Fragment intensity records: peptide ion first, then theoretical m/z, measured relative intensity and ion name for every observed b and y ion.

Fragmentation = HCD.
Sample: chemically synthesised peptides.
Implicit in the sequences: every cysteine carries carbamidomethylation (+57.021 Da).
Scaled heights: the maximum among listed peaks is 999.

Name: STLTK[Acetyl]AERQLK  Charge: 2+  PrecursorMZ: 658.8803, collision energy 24
147.113	669	y1
189.087	100	b2
260.197	270	y2
388.255	80	y3
403.219	90	b4
457.775	60	y7^2
508.298	759	y8^2
529.285	579	b9^2
544.357	719	y4
564.840	999	y9^2
585.828	220	b10^2
615.364	80	y10^2
644.361	100	b6
673.399	250	y5
744.436	589	y6
773.404	120	b7
914.542	440	y7
929.505	300	b8
1015.589	659	y8
1057.564	549	b9
1128.674	190	y9
1170.648	989	b10

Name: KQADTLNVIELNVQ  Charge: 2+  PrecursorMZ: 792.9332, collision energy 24
147.076	589	y1
246.145	509	y2
257.161	10	b2
328.198	30	b3
360.188	220	y3
435.738	70	b8^2
443.225	50	b4
473.272	170	y4
492.280	110	b9^2
544.273	50	b5
556.801	470	b10^2
602.314	180	y5
613.343	360	b11^2
657.357	130	b6
670.364	599	b12^2
715.398	150	y6
719.899	999	b13^2
771.400	100	b7
814.467	30	y7
870.468	410	b8
928.510	20	y8
983.552	420	b9
1112.595	350	b10
1225.679	250	b11
1339.722	220	b12
1438.790	140	b13

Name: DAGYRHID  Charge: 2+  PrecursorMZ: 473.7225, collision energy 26
134.045	90	y1
187.071	200	b2
244.093	60	b3
247.129	180	y2
350.662	300	b6^2
352.180	20	y5^2
380.690	300	y6^2
384.188	40	y3
407.204	270	b7^2
416.209	639	y7^2
540.289	110	y4
563.257	130	b5
700.316	999	b6
703.352	100	y5
760.374	559	y6
831.411	30	y7

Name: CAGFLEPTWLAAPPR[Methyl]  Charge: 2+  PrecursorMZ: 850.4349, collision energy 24
232.075	70	b2
289.096	100	b3
383.240	350	y3
436.165	170	b4
454.277	90	y4
511.793	20	y9^2
525.314	70	y5
549.249	140	b5
638.398	80	y6
678.292	320	b6
734.901	40	y13^2
824.478	20	y7
1022.578	999	y9
1062.471	40	b9
1151.621	370	y10
1175.555	50	b10
1246.593	40	b11
1264.705	270	y11
1317.630	130	b12
1411.773	20	y12
1468.795	80	y13

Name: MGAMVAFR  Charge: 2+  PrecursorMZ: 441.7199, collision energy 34
175.119	210	y1
189.069	440	b2
260.106	450	b3
322.187	70	y2
376.200	110	y7^2
393.224	280	y3
492.293	450	y4
623.333	340	y5
694.370	270	y6
751.392	999	y7

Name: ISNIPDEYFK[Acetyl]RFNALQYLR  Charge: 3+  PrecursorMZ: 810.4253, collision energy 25
201.123	20	b2
315.166	180	b3
428.250	80	b4
830.952	20	y12^2
895.473	50	y13^2
952.986	30	y14^2
1001.513	999	y15^2
1058.055	40	y16^2
1115.076	60	y17^2
1158.592	50	y18^2

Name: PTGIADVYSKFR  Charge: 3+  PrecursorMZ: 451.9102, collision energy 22
199.108	192	b2
269.161	38	y4^2
322.187	38	y2
350.692	115	y5^2
400.227	423	y6^2
450.282	77	y3
493.259	192	y8^2
537.314	230	y4
549.801	77	y9^2
555.277	307	b6
578.311	999	y10^2
628.835	999	y11^2
654.346	77	b7
700.378	192	y5
914.473	38	y7
985.510	77	y8

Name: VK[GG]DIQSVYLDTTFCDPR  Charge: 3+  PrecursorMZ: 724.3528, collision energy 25
175.119	40	y1
272.172	999	y2
342.214	40	b2
349.695	30	b5^2
387.199	60	y3
393.211	20	b6^2
398.176	20	y6^2
442.745	90	b7^2
448.700	20	y7^2
457.241	30	b3
524.277	160	b8^2
547.229	180	y4
562.756	30	y9^2
570.325	60	b4
580.819	50	b9^2
638.333	50	b10^2
644.287	60	y10^2
688.856	100	b11^2
694.298	430	y5
698.383	130	b5
785.415	230	b6
795.345	330	y6
884.484	609	b7
896.393	330	y7
1011.420	649	y8
1047.547	310	b8
1124.504	250	y9
1160.631	80	b9
1275.658	40	b10
1287.567	190	y10

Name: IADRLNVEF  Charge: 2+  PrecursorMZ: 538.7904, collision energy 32
166.086	819	y1
185.128	100	b2
295.129	60	y2
342.195	200	b6^2
391.730	70	b7^2
456.257	120	b4
569.341	60	b5
683.383	999	b6
777.425	30	y6
782.452	919	b7
892.452	270	y7
911.495	999	b8
963.489	320	y8

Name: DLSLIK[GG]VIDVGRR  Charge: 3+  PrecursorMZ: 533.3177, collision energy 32
175.119	30	y1
229.118	100	b2
244.159	50	y4^2
316.150	50	b3
407.748	30	y7^2
487.310	140	y4
528.817	170	y8^2
585.359	300	y9^2
602.337	10	y5
641.901	240	y10^2
685.417	999	y11^2
715.421	10	y6
883.525	40	b7

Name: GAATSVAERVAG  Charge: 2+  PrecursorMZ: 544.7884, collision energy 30
129.066	170	b2
147.076	90	y2
200.103	250	b3
246.145	30	y3
301.151	250	b4
388.183	50	b5
402.246	120	y4
422.220	110	b9^2
445.241	30	y9^2
471.754	160	b10^2
487.251	30	b6
507.272	30	b11^2
531.289	220	y5
602.326	999	y6
687.331	30	b8
701.394	480	y7
788.426	779	y8
843.432	100	b9
889.474	330	y9
942.500	100	b10
960.511	90	y10